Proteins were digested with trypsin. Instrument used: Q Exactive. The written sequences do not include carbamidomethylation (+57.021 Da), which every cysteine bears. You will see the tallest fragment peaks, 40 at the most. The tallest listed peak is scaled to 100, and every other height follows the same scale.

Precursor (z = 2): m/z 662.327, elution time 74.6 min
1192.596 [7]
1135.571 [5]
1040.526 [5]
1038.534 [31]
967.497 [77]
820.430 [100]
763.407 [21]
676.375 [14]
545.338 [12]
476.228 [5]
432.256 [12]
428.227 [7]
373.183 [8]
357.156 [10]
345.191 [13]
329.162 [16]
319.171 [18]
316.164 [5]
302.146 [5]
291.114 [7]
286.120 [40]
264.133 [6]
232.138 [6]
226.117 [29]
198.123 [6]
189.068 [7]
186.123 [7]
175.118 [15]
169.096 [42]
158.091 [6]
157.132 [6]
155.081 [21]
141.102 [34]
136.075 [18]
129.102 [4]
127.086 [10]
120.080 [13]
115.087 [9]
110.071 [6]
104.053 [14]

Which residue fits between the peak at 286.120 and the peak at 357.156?
The gap comes to 71.036. The residue that fits is alanine (A), residue mass 71.037.

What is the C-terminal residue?
Arginine, i.e. R.

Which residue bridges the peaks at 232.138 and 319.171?
Between the peaks lies a gap of 87.033, matching serine (S), for which the residue mass is 87.032.

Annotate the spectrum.
- 175.118: y1 +R
- 232.138: y2 +G
- 319.171: y3 +S
- 432.256: y4 +L
- 545.338: y5 +L
- 676.375: y6 +M
- 763.407: y7 +S
- 820.430: y8 +G
- 967.497: y9 +F
- 1038.534: y10 +A
- 1192.596: y12 +GP
- 189.068: b2 +MG
- 286.120: b3 +P
- 357.156: b4 +A
- 158.091: y1-NH3
- 302.146: y3-NH3
- 329.162: a4
- 127.086: GP-CO internal
- 141.102: PA-CO internal
- 155.081: GP internal
- 169.096: PA internal
- 226.117: GPA internal
- 316.164: PAF internal
- 373.183: GPAF internal
- 104.053: imm. M
- 120.080: imm. F

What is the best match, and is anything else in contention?
MGPAFGSMLLSGR
Certainty: near certain
Competing matches: n/a

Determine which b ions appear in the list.
b2, b3 and b4.